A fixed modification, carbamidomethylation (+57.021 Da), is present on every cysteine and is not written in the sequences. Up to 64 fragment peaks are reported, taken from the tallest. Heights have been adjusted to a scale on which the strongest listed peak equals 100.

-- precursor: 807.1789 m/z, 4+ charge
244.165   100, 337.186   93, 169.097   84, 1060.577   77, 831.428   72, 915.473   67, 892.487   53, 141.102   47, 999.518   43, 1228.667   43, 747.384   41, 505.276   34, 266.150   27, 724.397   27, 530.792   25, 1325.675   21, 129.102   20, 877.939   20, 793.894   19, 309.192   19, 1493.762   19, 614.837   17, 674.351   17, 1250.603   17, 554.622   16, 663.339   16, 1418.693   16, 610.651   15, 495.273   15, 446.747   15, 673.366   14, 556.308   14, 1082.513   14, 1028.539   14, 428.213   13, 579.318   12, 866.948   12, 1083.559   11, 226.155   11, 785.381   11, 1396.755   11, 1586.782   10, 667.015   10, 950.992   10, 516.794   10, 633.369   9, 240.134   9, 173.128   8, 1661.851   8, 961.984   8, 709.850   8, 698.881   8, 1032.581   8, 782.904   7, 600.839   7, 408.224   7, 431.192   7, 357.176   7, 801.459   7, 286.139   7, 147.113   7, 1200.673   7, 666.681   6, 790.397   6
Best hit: K(+27.99)EAAKPAPAPAPAPAPAPAPAPEAPKEPAFDPK
Conf.: 0.60
Other candidates: (+27.99)-KEAAKPAPAPAPAPAPAPAPAPEAPKEPAFDPK, 0.25
From protein: Myosin light chain 4 (MYL4, P12829)
Protein positions: 10-42
Neutral mass: 3224.686 Da
Matched peaks for the first candidate:
147.11  y1
244.17  y2
674.35  y6
1028.54  y9
1325.68  y12
663.34  y12^2
1493.76  y14
747.38  y14^2
782.90  y15^2
1661.85  y16
831.43  y16^2
554.62  y16^3
866.95  y17^2
915.47  y18^2
610.65  y18^3
950.99  y19^2
999.52  y20^2
666.68  y20^3
1083.56  y22^2
286.14  b2
357.18  b3
428.21  b4
556.31  b5
724.40  b7
892.49  b9
446.75  b9^2
495.27  b10^2
1060.58  b11
530.79  b11^2
579.32  b12^2
1228.67  b13
614.84  b13^2
1396.76  b15
698.88  b15^2
226.16  y2-H2O
785.38  y7-H2O
129.10  a1
1032.58  a11
1200.67  a13
141.10  internal-PA-CO
169.10  internal-PA
240.13  internal-APA
266.15  internal-PAP
337.19  internal-PAPA
431.19  internal-PAFD
505.28  internal-PAPAPA
667.02  y20^3 M+1

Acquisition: Species sampled: Homo sapiens. Recorded for this sample: material: right atrium biopsy; clinical group: mitral valve regurgitation; fraction: 3. Proteins were cut into peptides with trypsin. Fragmentation was carried out by HCD, with Q Exactive as the instrument.